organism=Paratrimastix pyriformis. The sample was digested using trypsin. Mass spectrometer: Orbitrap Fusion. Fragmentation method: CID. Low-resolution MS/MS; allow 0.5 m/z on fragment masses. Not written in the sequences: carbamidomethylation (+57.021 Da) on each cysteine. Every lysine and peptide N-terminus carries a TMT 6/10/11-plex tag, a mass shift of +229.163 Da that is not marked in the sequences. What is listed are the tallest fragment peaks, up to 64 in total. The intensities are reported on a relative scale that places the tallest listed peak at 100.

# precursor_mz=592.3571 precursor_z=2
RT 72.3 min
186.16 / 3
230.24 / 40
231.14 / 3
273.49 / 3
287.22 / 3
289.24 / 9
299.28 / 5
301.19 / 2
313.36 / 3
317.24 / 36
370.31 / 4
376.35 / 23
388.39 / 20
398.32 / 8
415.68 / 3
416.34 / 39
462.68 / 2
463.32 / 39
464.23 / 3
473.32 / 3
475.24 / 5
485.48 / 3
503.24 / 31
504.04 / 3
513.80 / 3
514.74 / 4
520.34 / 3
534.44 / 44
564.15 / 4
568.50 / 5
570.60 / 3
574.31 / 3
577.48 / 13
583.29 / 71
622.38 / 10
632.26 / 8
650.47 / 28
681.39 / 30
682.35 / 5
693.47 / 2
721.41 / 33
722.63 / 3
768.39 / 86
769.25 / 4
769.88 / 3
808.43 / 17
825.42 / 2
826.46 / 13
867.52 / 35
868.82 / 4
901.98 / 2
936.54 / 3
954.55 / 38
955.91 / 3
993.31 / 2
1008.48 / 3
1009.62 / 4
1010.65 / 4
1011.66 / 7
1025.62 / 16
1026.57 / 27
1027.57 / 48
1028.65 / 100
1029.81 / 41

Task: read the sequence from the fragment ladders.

Taking the precursor at m/z 592.3571 with its charge of 2+, we get a neutral mass of 1182.700 Da.

The y series goes from the C-terminus, and its starting value is water plus a proton (19.018):
y1 376.35: +357.33 = K(+229.16)
y2 463.32: +86.97 = S
y3 534.44: +71.12 = A
y4 681.39: +146.95 = F
y5 768.39: +87.00 = S
y6 867.52: +99.13 = V
Taking the last y ion from MH+ leaves 316.19 = S with the terminal +229.16

Beginning at a proton (1.007), read the b ions from the N-terminus:
b1 317.24: +316.23 = S with the terminal +229.16
b2 416.34: +99.10 = V
b3 503.24: +86.90 = S
b4 650.47: +147.23 = F
b5 721.41: +70.94 = A
b6 808.43: +87.02 = S
Subtract the last b ion from the whole peptide (MH+, less water): 357.27 = K(+229.16)

The matching peptide is SVSFASK; 1182.701 Da is its calculated mass.

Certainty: confident, 99%
Peak identities:
m/z 768.39: y5
m/z 583.29: precursor-H2O++
m/z 534.44: y3
m/z 463.32: y2
m/z 416.34: b2
m/z 317.24: b1
m/z 867.52: y6
m/z 721.41: b5
m/z 503.24: b3
m/z 681.39: y4
m/z 650.47: b4
m/z 376.35: y1
m/z 388.39: a2
m/z 808.43: b6
m/z 622.38: a4
m/z 289.24: a1
m/z 632.26: b4-H2O
m/z 398.32: b2-H2O
m/z 682.35: y4 isotope
m/z 475.24: a3
m/z 769.25: y5 isotope
m/z 464.23: y2 isotope
m/z 693.47: a5